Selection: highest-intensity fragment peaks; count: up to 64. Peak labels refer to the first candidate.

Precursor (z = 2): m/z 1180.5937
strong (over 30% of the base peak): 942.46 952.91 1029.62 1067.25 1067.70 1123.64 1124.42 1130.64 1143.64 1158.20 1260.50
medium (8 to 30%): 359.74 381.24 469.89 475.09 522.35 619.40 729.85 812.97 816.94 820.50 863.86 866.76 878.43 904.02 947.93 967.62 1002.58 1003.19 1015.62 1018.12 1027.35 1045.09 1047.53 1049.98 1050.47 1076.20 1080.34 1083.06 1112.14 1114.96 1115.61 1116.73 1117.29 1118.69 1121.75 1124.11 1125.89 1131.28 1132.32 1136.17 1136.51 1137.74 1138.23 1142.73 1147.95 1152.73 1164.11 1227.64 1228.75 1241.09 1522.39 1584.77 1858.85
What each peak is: y9 at 1002.58; y10 or b10 at 1116.73; y20++ at 1123.64; b11-NH3 or y11-NH3 at 1227.64
Putative peptide: NMLTAQGREDQNQNTAISIQK 60%
Neutral mass: 2359.173 Da

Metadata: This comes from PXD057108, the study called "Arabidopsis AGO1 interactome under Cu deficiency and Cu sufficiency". The sample is from Arabidopsis thaliana. Seedlings grown 12 days on Cu-sufficient or Cu-deficient plates; TST-AGO1 complexes purified on Strep-Tactin XT; short SDS-PAGE, in-gel trypsin digestion, C18 desalting; nanoLC C18 60 min gradient, Orbitrap Fusion positive DDA Top50 with CID ion-trap MS/MS. Sample details: strain: Col-0; material: seedlings; time: 12 days growth; extract: Strep-Tactin affinity purification of TST-AGO1 complexes. Digestion enzyme: trypsin. The measurements used Orbitrap Fusion as the mass spectrometer and CID for fragmentation. Low-resolution MS/MS; allow 0.5 m/z on fragment masses.